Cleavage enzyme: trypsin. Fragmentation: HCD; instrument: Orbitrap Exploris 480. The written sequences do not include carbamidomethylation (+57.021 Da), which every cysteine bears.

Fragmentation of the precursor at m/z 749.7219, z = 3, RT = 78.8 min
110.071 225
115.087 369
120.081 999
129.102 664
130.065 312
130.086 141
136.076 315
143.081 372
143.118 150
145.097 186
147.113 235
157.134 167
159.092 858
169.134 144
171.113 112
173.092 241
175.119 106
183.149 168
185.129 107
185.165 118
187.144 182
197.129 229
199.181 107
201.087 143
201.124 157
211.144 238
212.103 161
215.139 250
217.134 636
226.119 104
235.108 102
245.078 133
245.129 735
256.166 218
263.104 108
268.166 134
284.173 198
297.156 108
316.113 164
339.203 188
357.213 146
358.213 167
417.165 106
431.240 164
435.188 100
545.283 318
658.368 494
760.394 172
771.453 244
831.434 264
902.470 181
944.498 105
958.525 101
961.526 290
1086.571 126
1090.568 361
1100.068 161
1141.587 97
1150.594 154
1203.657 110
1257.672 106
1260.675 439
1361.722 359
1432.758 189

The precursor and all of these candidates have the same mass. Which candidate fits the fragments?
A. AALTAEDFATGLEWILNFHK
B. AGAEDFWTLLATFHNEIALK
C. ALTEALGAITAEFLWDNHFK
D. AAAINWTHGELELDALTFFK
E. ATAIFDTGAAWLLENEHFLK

A (AALTAEDFATGLEWILNFHK).

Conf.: 0.99
Ions assigned: 147.113 is y1, 284.173 is y2, 431.240 is y3, 545.283 is y4, 658.368 is y5, 771.453 is y6, 1086.571 is y8, 143.081 is b2, 256.166 is b3, 357.213 is b4, 129.102 is y1-H2O, 130.086 is y1-NH3, 339.203 is b4-H2O, 115.087 is a2, 316.113 is int AED, 417.165 is int TAED, 435.188 is int DFAT, 110.071 is Imm-H, 120.081 is Imm-F, 159.092 is Imm-W